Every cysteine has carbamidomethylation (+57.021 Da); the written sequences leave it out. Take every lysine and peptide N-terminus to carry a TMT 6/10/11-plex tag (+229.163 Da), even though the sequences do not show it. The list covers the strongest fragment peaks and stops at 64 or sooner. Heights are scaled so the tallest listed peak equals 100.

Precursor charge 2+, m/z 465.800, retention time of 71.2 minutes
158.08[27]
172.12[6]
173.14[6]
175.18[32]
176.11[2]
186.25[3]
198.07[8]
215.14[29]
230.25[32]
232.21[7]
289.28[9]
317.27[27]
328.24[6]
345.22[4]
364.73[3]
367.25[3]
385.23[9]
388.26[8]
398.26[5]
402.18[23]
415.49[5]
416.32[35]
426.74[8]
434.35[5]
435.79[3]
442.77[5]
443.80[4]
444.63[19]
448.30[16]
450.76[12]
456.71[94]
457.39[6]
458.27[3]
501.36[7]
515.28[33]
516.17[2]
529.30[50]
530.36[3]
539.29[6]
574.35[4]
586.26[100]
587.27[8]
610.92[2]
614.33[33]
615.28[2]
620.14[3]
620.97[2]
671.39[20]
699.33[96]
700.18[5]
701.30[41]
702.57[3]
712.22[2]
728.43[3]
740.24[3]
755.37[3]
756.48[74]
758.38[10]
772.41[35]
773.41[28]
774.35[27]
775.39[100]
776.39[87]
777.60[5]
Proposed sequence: SVLGIGR
Estimated confidence: confident
PTMs: only the fixed ones | Formula: C38[13C]4H76N11[15N]O11 | Theoretical neutral mass: 929.5861 Da | Share of listed intensity explained: 59% | Bond coverage: 6 of 6 | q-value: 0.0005 | Source protein: Narbonolide/10-deoxymethynolide synthase PikA1 (PAPYR_8948, A0ABQ8U9J5) | Taxon: Paratrimastix pyriformis | Measured neutral mass: 929.585 Da | Order not fixed by the main ion series: none
Peaks accounted for: 158.08: y1-NH3, 175.18: y1, 215.14: y2-NH3, 232.21: y2, 289.28: a1, 317.27: b1, 328.24: y3-NH3, 345.22: y3, 385.23: y4-NH3, 388.26: a2, 398.26: b2-H2O, 402.18: y4, 416.32: b2, 456.71: precursor-H2O++, 501.36: a3, 515.28: y5, 516.17: y5 isotope, 529.30: b3, 530.36: b3 isotope, 586.26: b4, 587.27: b4 isotope, 614.33: y6, 615.28: y6 isotope, 671.39: a5, 699.33: b5, 700.18: b5 isotope, 756.48: b6

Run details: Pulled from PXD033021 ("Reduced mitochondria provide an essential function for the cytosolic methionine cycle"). The sample was obtained from Paratrimastix pyriformis. Sample details: material: cells; tmt channels: differential centrifugation subcellular fractions (LOPIT). The digest was prepared with trypsin. How were the spectra acquired? On Orbitrap Fusion, using CID. Low-resolution MS/MS; allow 0.5 m/z on fragment masses.